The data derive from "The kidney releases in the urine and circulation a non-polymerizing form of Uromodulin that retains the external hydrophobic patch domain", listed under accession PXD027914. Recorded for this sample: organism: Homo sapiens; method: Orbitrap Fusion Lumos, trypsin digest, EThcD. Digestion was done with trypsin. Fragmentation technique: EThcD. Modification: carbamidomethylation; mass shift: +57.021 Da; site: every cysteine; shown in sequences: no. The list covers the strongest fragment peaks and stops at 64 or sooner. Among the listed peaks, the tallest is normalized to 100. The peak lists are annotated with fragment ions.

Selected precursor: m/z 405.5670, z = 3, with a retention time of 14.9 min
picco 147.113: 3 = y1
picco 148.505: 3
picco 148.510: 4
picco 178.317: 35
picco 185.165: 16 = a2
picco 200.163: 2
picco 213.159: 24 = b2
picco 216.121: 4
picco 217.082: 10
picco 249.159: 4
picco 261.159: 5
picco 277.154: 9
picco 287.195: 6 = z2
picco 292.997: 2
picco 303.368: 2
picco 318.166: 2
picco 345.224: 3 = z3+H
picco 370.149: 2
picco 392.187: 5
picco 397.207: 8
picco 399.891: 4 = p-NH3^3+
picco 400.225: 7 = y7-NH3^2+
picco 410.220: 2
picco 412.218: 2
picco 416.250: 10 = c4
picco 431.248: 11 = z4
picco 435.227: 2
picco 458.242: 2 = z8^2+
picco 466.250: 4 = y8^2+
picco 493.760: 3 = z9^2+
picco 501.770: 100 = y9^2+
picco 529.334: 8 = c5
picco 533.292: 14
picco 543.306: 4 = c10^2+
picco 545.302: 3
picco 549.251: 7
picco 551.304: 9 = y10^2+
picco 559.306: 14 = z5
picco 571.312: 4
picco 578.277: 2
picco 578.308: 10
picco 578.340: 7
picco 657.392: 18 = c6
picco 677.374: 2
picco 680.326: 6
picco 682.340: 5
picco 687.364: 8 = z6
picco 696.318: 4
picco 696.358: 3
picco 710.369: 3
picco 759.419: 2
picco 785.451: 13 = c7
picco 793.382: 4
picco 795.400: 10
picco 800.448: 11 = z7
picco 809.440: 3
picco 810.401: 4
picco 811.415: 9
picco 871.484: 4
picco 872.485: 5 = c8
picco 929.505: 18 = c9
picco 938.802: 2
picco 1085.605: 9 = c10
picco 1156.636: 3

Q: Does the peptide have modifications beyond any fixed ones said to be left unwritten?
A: Modifications to report: none.

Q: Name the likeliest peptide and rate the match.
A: LVADLQQSGRK - firm

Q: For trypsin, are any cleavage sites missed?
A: Missed after R10; count 1.

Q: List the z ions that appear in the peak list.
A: z2, z4, z5, z6, z7, z8 and z9.

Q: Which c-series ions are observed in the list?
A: c4, c5, c6, c7, c8, c9 and c10.